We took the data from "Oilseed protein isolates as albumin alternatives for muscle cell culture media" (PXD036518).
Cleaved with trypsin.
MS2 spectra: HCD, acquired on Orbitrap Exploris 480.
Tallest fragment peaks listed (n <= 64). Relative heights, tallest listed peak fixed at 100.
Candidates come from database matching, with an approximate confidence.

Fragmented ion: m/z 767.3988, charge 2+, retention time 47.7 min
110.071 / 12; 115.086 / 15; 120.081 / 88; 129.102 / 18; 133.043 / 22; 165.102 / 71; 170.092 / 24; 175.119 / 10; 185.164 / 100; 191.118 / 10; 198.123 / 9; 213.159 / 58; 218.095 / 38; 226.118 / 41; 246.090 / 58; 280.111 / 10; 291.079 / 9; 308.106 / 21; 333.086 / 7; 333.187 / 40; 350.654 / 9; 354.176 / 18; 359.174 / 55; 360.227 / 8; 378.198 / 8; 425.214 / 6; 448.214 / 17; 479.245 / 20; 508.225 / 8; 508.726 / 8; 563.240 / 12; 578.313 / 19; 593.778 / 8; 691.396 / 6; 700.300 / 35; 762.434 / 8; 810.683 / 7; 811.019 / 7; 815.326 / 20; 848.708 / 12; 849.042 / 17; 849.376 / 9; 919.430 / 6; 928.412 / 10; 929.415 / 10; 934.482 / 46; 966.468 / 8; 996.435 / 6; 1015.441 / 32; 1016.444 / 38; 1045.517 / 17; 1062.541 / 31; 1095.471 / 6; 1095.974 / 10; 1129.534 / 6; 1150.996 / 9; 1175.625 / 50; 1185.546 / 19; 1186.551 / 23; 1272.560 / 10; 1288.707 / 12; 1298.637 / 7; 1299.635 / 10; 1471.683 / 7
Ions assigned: y1-H2O = 129.102 | a2 = 218.095 | b2 = 246.090 | b3 = 359.174 | y4 = 378.198 | y5 = 479.245 | y6 = 578.313 | y7 = 691.396 | y8 = 762.434 | y10 = 934.482 | y11-NH3 = 1045.517 | y11 = 1062.541 | y12 = 1175.625 | y13 = 1288.707
Peptide: NMILQGDAIVTSSGK 99%
Modifications: none
Formula: C64H112N18O23S
Theoretical neutral mass: 1532.7868 Da
Precursor mass error: -2.5 ppm
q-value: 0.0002
Protein: Lectin (LE1, P05046)
Position in protein: 49-63
Observed mass: 1532.783 Da
Specificity: one end was not made by the enzyme
Stretches of unproven order: N1-M2, G6-D7, S12-K15